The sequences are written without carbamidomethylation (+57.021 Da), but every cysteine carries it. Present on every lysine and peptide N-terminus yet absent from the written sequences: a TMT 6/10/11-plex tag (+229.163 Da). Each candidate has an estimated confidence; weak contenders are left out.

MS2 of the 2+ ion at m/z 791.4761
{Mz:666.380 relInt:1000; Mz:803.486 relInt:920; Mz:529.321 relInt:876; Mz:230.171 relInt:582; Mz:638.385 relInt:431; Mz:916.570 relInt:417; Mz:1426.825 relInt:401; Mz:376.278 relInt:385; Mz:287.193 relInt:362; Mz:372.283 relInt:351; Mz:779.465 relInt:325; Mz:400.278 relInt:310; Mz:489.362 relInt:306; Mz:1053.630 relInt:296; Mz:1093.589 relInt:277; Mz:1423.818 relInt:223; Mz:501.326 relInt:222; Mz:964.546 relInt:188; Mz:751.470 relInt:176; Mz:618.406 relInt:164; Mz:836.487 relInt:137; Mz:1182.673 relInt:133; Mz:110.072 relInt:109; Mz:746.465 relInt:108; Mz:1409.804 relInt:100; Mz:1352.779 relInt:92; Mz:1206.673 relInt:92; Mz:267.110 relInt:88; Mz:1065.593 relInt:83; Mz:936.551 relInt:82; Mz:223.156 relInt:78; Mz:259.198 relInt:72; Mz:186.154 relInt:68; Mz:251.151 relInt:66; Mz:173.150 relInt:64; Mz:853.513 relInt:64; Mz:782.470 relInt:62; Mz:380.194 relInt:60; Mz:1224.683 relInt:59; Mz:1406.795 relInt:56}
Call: GIEHIGQELK
Assignment confidence: very strong
Modifications: only the fixed ones; Mass error: +5.3 ppm; Bond coverage: 9 of 9; Taxon: Desulfitobacterium hafniense; Precursor neutral mass: 1580.938 Da; Residues whose order the peaks leave open: none
Peaks accounted for:
376.278	y1
489.362	y2
618.406	y3
746.465	y4
803.486	y5
916.570	y6
1053.630	y7
1182.673	y8
287.193	b1
400.278	b2
529.321	b3
666.380	b4
779.465	b5
836.487	b6
964.546	b7
1093.589	b8
1206.673	b9
259.198	a1
372.283	a2
501.326	a3
638.385	a4
751.470	a5
936.551	a7
1065.593	a8
782.470	precursor-H2O^2
223.156	HI-CO internal
251.151	HI internal
267.110	EH internal
380.194	IEH internal
110.072	imm. H
230.171	whole tag

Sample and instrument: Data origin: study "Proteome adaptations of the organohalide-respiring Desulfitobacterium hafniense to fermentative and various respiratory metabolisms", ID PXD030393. Sample species: Desulfitobacterium hafniense DCB-2. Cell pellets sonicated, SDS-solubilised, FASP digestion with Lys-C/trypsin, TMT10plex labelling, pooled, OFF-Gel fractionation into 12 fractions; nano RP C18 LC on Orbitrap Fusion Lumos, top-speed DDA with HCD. Conditions of this sample: strain: DCB-2; material: cells; extract: OFF-Gel peptide fraction; fraction: 05. The protease used was trypsin. Instrument: Orbitrap Fusion Lumos (fragmentation by HCD).